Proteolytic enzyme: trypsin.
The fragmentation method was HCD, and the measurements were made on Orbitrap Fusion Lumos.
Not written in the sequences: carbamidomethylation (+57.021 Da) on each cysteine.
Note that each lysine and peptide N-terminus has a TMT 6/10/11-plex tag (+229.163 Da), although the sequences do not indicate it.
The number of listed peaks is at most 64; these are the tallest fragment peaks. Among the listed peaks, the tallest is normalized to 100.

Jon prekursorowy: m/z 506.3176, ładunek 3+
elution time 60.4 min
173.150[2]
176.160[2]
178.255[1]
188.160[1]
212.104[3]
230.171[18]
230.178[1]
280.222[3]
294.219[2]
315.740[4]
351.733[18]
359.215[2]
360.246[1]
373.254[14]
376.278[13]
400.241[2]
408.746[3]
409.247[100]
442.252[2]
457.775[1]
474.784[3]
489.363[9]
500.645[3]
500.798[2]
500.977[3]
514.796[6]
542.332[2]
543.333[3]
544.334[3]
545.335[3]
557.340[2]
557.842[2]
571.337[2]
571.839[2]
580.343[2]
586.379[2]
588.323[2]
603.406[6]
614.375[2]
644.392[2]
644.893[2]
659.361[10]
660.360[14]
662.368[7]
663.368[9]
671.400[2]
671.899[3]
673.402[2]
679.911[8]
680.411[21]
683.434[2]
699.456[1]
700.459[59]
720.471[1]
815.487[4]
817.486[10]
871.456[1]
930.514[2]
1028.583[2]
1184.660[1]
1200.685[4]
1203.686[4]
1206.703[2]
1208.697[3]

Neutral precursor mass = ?
Mass (neutral) 1515.931 Da, computed as (m/z − 1.00728) × 3.

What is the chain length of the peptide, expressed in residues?
Number of residues: 7.

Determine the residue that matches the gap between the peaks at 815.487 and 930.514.
gap=115.027; residue=aspartate (D); residue mass=115.027

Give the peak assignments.
376.278: y1 +K; 489.363: y2 +L; 603.406: y3 +N; 700.459: y4 +P; 815.487: y5 +D; 930.514: y6 +D; 294.219: b1++ +K; 351.733: b2++ +D; 817.486: b3 +D; 409.247: b3++; 457.775: b4++ +P; 1028.583: b5 +N; 514.796: b5++; 571.337: b6++ +L; 586.379: y3-NH3; 683.434: y4-NH3; 400.241: b3-H2O++; 500.645: precursor-NH3+++; 212.104: internal PN; 230.171: intact tag; 500.977: precursor-NH3+++ M+1; 571.839: b6++ M+1

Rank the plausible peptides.
KDDPNLK 99%

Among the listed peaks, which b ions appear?
b1, b2, b3, b4, b5 and b6.

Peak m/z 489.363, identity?
The m/z 489.363 peak is y2, meaning the last 2 residues (LK), charge 1+.

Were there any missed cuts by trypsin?
1, namely after K1.